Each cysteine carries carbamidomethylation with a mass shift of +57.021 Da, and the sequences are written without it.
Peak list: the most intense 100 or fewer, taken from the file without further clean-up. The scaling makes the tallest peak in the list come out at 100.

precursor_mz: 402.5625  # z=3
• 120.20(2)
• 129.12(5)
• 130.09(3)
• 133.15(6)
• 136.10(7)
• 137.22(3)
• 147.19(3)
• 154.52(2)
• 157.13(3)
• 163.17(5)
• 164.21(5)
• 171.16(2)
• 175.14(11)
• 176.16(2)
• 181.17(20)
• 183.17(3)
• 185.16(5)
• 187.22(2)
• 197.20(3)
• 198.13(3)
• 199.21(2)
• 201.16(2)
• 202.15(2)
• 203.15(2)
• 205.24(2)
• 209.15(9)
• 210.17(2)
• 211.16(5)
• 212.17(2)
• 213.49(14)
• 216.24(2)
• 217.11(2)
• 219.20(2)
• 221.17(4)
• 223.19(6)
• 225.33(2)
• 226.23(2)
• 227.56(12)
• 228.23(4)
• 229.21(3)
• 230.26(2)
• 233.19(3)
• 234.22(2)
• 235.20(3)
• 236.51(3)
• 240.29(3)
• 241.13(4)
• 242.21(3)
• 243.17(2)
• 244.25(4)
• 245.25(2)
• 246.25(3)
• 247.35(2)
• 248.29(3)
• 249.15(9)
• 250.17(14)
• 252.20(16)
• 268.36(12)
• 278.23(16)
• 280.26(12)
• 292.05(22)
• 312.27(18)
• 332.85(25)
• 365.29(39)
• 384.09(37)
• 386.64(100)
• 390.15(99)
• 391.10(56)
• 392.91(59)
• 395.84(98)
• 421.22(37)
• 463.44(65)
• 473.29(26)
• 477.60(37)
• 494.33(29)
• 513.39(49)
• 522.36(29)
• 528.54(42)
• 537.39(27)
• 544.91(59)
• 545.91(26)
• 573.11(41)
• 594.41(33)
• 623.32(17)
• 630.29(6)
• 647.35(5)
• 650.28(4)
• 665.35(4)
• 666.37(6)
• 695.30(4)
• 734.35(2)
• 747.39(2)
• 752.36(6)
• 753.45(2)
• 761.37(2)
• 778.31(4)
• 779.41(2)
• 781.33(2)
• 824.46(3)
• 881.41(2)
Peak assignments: {"181.17": "y1", "252.20": "y2", "365.29": "y3", "494.33": "y4", "623.32": "y5", "312.27": "y5++", "752.36": "y6", "881.41": "y7", "522.36": "y8++", "227.56": "b3++", "292.05": "b4++", "421.22": "b6++", "477.60": "b7++", "513.39": "b8++", "753.45": "y6 isotope"}
Leading candidate: R(+6)R(+6)EEEELAR(+6)
Estimated probability: 0.99
Other contenders: none in contention
Modified residues: a heavy SILAC label on R1, a heavy SILAC label on R2 and a heavy SILAC label on R9 | Theoretical neutral mass: 1204.6658 Da | Mass error: -0.1 ppm | Intensity explained: 23% | Protein's organism: Homo sapiens | Precursor neutral mass: 1204.666 Da

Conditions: This one is from Homo sapiens. The sample: strain: 293T; material: cell lysate; extract: streptavidin affinity purification. The digest was prepared with trypsin. Instrument of acquisition: LTQ Orbitrap Velos. Fragments were measured at unit resolution, so match them within 0.5 m/z.